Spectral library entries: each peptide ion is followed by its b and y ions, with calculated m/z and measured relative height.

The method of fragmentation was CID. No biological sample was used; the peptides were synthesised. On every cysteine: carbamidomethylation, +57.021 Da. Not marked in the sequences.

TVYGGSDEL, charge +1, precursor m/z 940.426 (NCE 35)
364.1867 1 b3
376.1714 1 y3
421.2082 1 b4
463.2035 1 y4
478.2296 1 b5
520.2249 3 y5
565.2617 2 b6
577.2464 20 y6
680.2886 14 b7
740.3098 100 y7
809.3312 33 b8
839.3781 1 y8

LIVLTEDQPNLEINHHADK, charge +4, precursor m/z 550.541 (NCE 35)
203.1031 1 y5³⁺
227.1754 14 b2
241.1174 1 y6³⁺
262.1397 2 y2
321.8263 1 y8³⁺
326.2438 9 b3
333.1768 1 y3
359.5210 1 y9³⁺
361.1725 1 y6²⁺
417.7145 1 y7²⁺
429.8862 29 y11³⁺
439.3279 9 b4
470.2358 1 y4
472.5724 3 y12³⁺
482.2358 2 y8²⁺
510.9147 7 y13³⁺
538.7778 9 y9²⁺
540.3755 4 b5
587.6115 22 y15³⁺
595.7993 3 y10²⁺
607.2947 1 y5
625.3062 24 y16³⁺
644.3256 41 y11²⁺
646.6742 7 b17³⁺
658.3290 100 y17³⁺
669.4182 4 b6
696.0236 4 y18³⁺
708.3549 3 y12²⁺
721.3376 1 y6
765.8684 8 y13²⁺
784.4451 4 b7
834.4217 1 y7
865.4596 1 b15²⁺
880.9136 16 y15²⁺
912.5037 4 b8
937.4556 1 y16²⁺
963.4643 1 y8
969.5076 1 b17²⁺
986.9898 1 y17²⁺

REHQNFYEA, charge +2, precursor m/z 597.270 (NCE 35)
219.0975 1 y2
276.1379 1 b4²⁺
286.1510 2 b2
333.1593 7 b5²⁺
382.1609 3 y3
406.6935 26 b6²⁺
423.2099 6 b3
454.6985 1 y7²⁺
488.2252 24 b7²⁺
519.2198 1 y8²⁺
529.2293 1 y4
551.2685 6 b4
552.7465 100 b8²⁺
643.2722 1 y5
665.3114 7 b5
771.3308 2 y6
812.3798 16 b6
908.3897 2 y7
975.4431 11 b7
1037.4323 1 y8
1104.4857 1 b8

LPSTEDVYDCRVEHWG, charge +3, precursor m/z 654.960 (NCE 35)
200.0924 1 y3²⁺
211.1441 7 b2
262.1186 10 y2
298.1761 4 b3
314.1479 3 y5²⁺
392.1985 15 y6²⁺
399.1775 9 y3
399.2238 9 b4
472.2138 97 y7²⁺
528.2201 5 y4
528.2664 5 b5
529.7272 6 y8²⁺
611.2589 41 y9²⁺
627.2885 40 y5
643.2933 39 b6
660.7932 14 y10²⁺
668.7955 2 b11²⁺
718.3066 34 y11²⁺
718.3297 34 b12²⁺
742.3618 4 b7
782.8279 33 y12²⁺
782.8510 33 b13²⁺
783.3896 33 y6
833.3517 22 y13²⁺
851.3805 91 b14²⁺
876.8677 100 y14²⁺
905.4251 3 b8
925.3941 64 y15²⁺
943.4203 6 y7
944.4202 3 b15²⁺
1020.4520 26 b9
1058.4473 1 y8
1180.4827 1 b10
1221.5106 2 y9
1320.5790 1 y10
1336.5837 1 b11
1435.6060 1 y11
1435.6522 1 b12
1564.6486 1 y12
1564.6948 1 b13

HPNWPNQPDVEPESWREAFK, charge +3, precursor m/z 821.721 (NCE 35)
235.1190 5 b2
268.1242 1 b4²⁺
294.1812 2 y2
316.6506 1 b5²⁺
325.6847 1 y5²⁺
349.1619 1 b3
365.2183 3 y3
418.7243 1 y6²⁺
437.7014 1 b7²⁺
486.2278 1 b8²⁺
494.2609 1 y4
526.7616 1 y8²⁺
535.2412 5 b4
575.2880 54 y9²⁺
593.2755 1 b10²⁺
632.2939 1 b5
639.8093 5 y10²⁺
650.3621 3 y5
657.7968 2 b11²⁺
689.3435 31 y11²⁺
706.3231 2 b12²⁺
746.3369 1 b6
770.8444 2 b13²⁺
795.3834 11 y13²⁺
814.3604 1 b14²⁺
836.4413 2 y6
859.4127 1 y14²⁺
874.3954 4 b7
923.4734 3 y7
964.9605 34 y16²⁺
971.4482 1 b8
985.4506 2 b16²⁺
1052.5160 2 y8
1085.4905 4 b18²⁺
1086.4752 5 b9
1115.0216 100 y18²⁺
1149.5687 25 y9
1159.0247 4 b19²⁺
1278.6113 4 y10
1314.5862 4 b11
1377.6797 3 y11
1411.6389 1 b12
1492.7067 1 y12
1540.6815 1 b13
1589.7594 3 y13
1717.8180 1 y14
1831.8610 1 y15

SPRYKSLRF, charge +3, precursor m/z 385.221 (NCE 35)
166.0863 3 y1
171.1002 1 b3²⁺
185.0921 3 b2
218.1394 1 y3²⁺
252.6319 16 b4²⁺
261.6554 14 y4²⁺
316.6794 67 b5²⁺
322.1874 27 y2
325.7029 3 y5²⁺
341.1932 7 b3
360.1954 14 b6²⁺
407.2345 3 y6²⁺
416.7374 1 b7²⁺
435.2714 40 y3
485.2851 13 y7²⁺
494.7880 7 b8²⁺
504.2565 78 b4
522.3035 100 y4
533.8115 41 y8²⁺
632.3515 33 b5
650.3984 1 y5
719.3835 1 b6
813.4617 1 y6
832.4676 1 b7

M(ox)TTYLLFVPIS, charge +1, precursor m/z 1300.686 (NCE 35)
415.2551 1 y4
513.2014 1 b4
562.3235 1 y5
626.2854 1 b5
675.4076 2 y6
739.3695 5 b6
788.4916 1 y7
886.4379 15 b7
951.5550 1 y8
985.5063 100 b8
1052.6027 1 y9
1082.5591 7 b9
1153.6504 1 y10
1195.6432 28 b10

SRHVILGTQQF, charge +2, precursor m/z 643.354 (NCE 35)
244.1404 5 b2
294.1448 9 y2
297.1795 1 b5²⁺
381.1993 3 b3
382.2323 2 b7²⁺
422.2034 5 y3
432.7561 1 b8²⁺
480.2677 23 b4
496.7854 11 b9²⁺
521.7877 1 y9²⁺
523.2511 3 y4
560.8147 100 b10²⁺
580.2725 18 y5
593.3518 63 b5
693.3566 37 y6
706.4359 75 b6
763.4573 10 b7
806.4407 17 y7
864.5050 13 b8
905.5091 2 y8
992.5636 22 b9
1042.5680 7 y9
1120.6222 1 b10
1198.6691 1 y10